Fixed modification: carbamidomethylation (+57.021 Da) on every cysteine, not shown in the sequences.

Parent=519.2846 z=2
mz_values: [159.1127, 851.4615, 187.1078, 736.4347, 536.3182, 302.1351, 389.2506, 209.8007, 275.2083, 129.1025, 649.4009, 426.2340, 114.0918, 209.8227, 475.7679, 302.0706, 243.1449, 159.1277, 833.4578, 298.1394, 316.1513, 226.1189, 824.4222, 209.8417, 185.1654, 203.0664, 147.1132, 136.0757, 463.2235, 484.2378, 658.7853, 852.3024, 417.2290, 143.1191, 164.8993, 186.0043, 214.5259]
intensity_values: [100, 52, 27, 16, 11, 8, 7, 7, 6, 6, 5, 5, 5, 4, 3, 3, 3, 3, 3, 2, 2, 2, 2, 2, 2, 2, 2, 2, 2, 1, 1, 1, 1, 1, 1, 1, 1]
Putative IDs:
* SVDSLFNKK [99%]
Modified residues: none | Calculated monoisotopic mass: 1036.5553 Da | Intensity explained: 87% | Order taken from the database: none
Peaks accounted for:
129.1025 y1-H2O
147.1132 y1
159.1127 a2
187.1078 b2
203.0664 internal DS
243.1449 internal NK
275.2083 y2
298.1394 internal DSL-H2O
302.1351 b3
316.1513 internal DSL
389.2506 y3
417.2290 y7-H2O 2+
426.2340 y7 2+
475.7679 y8 2+
484.2378 b5-H2O
536.3182 y4
649.4009 y5
736.4347 y6
833.4578 y7-H2O
851.4615 y7

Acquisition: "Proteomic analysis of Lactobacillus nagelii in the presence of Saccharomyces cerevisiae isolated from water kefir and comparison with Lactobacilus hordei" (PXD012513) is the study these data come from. Sample conditions: organism: Liquorilactobacillus hordei; strain: TMW 1.1822; material: whole culture cells; treatment: none (single culture); time: 10 hour; medium: water kefir medium. The digest was prepared with trypsin. Tandem mass spectra were obtained on Q Exactive HF by means of HCD fragmentation.